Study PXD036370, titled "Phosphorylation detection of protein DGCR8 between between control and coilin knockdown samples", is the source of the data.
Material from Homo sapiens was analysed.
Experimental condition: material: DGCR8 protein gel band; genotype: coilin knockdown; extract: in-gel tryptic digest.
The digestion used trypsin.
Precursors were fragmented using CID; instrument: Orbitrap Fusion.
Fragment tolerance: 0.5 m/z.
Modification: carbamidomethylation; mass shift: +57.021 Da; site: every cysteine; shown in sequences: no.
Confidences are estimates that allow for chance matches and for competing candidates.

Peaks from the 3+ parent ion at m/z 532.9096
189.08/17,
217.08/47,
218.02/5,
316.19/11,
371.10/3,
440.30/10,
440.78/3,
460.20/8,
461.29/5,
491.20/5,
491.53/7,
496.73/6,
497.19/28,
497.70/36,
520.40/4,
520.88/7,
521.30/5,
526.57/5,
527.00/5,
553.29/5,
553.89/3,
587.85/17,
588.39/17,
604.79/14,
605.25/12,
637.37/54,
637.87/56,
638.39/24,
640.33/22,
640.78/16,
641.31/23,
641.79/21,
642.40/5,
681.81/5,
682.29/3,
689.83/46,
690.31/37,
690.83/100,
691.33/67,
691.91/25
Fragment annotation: -
Assignment: no reliable match
Observed mass: 1595.707 Da